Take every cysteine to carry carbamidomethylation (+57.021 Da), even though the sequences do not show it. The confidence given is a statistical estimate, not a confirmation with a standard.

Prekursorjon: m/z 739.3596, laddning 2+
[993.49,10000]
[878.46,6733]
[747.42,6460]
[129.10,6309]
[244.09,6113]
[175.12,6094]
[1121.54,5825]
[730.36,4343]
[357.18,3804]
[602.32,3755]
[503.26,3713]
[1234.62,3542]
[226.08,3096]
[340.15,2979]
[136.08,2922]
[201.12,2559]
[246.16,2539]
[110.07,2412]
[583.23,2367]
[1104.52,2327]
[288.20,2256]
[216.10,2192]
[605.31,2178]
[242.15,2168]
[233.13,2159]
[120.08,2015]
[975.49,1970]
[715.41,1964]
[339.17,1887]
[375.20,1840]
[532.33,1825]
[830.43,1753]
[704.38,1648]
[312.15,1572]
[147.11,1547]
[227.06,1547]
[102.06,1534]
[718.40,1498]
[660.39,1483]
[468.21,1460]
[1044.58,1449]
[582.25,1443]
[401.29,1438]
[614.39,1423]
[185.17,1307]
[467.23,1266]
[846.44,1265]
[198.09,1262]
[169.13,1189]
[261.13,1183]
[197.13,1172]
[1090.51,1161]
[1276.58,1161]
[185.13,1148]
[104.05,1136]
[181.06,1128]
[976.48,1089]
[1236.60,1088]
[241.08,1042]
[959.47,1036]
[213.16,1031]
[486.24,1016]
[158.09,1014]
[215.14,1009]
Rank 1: QDLQDMSQMILR, 0.99
Modifications: none
Mass error: -1.2 ppm
Intensity explained: 55%
Cleavages seen: 10 of 11
From protein: Protein-arginine deiminase type-2 (Padi2, Q08642)
Residues: 184-195
Observed mass: 1476.705 Da
Marked peaks:
[993.49,10000] = y8
[878.46,6733] = y7
[747.42,6460] = y6
[129.10,6309] = unknown
[244.09,6113] = b2
[175.12,6094] = y1
[1121.54,5825] = y9
[730.36,4343] = prec-H2O^2
[357.18,3804] = b3
[602.32,3755] = unknown
[503.26,3713] = unknown
[1234.62,3542] = y10
[226.08,3096] = b2-H2O
[340.15,2979] = b3-NH3
[136.08,2922] = unknown
[201.12,2559] = unknown
[246.16,2539] = unknown
[110.07,2412] = unknown
[583.23,2367] = b5-NH3
[1104.52,2327] = y9-NH3
[288.20,2256] = y2
[216.10,2192] = a2
[605.31,2178] = unknown
[242.15,2168] = int(LQ)
[233.13,2159] = unknown
[120.08,2015] = unknown
[975.49,1970] = unknown
[715.41,1964] = unknown
[339.17,1887] = b3-H2O
[375.20,1840] = unknown
[532.33,1825] = y4
[830.43,1753] = unknown
[704.38,1648] = unknown
[312.15,1572] = unknown
[147.11,1547] = unknown
[227.06,1547] = b2-NH3
[102.06,1534] = unknown
[718.40,1498] = unknown
[660.39,1483] = y5
[468.21,1460] = b4-NH3
[1044.58,1449] = unknown
[582.25,1443] = unknown
[401.29,1438] = y3
[614.39,1423] = unknown
[185.17,1307] = unknown
[467.23,1266] = b4-H2O
[846.44,1265] = unknown
[198.09,1262] = unknown
[169.13,1189] = unknown
[261.13,1183] = unknown
[197.13,1172] = unknown
[1090.51,1161] = unknown
[1276.58,1161] = unknown
[185.13,1148] = unknown
[104.05,1136] = M immonium
[181.06,1128] = unknown
[976.48,1089] = unknown
[1236.60,1088] = unknown
[241.08,1042] = unknown
[959.47,1036] = unknown
[213.16,1031] = unknown
[486.24,1016] = unknown
[158.09,1014] = y1-NH3
[215.14,1009] = unknown

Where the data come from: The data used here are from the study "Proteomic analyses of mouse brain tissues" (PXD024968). Sample from Mus musculus. Digested with trypsin. Note that the data were acquired on Q Exactive HF with HCD fragmentation.